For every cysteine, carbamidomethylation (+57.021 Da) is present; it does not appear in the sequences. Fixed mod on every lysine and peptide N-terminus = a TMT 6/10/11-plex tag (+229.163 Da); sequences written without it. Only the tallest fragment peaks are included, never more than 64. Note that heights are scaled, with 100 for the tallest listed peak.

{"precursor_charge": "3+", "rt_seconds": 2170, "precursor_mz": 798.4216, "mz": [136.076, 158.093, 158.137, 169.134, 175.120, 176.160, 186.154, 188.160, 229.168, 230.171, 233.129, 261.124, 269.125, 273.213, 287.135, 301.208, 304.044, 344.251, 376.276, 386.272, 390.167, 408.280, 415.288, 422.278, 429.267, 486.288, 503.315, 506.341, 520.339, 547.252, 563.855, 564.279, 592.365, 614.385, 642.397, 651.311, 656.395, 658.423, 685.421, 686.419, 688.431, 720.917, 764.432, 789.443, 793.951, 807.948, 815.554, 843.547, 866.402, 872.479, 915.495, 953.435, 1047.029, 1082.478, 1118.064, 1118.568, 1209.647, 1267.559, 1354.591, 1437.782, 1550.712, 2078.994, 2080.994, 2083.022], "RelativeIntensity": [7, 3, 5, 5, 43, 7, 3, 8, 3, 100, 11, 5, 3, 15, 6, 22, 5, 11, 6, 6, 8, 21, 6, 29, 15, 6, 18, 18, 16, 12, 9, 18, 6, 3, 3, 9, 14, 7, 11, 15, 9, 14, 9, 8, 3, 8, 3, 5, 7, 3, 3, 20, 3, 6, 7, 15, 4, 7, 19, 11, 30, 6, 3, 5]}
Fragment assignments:
136.08: imm Y
158.09: y1-NH3
175.12: y1
230.17: cleaved tag
233.13: internal PY-CO
261.12: internal PY
273.21: a1
287.14: y2-NH3
301.21: b1
390.17: internal PYE
415.29: internal GK
422.28: b4++
429.27: b2
486.29: b3
520.34: b6++
547.25: y4-NH3
563.86: b7++
564.28: y4
592.37: b8++
651.31: y5
656.40: b9++
720.92: b10++
764.43: b11++
807.95: b12++
815.55: a4
843.55: b4
866.40: y7
915.50: b14++
953.44: y8
1047.03: y17++
1082.48: y9
1267.56: y11
1354.59: y12
1550.71: y14
Top hit: AQGKPVSGQESSQSPYER (confident)
Precursor error: +1.7 ppm
Explained intensity: 68%
Cleavages seen: 14 of 17
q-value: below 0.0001
Source protein: Protein transport protein Sec31A (Sec31a, Q3UPL0)
Location: 788-805
Protein's organism: Mus musculus
Measured neutral mass: 2392.243 Da
Residues the ladder does not order: P5-V6, P15-E17

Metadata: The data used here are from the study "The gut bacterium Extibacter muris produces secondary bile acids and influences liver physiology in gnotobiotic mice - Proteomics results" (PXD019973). The biological source of the sample is Mus musculus. Conditions of this sample: material: liver. Cleaved with trypsin. Recorded on Q Exactive HF.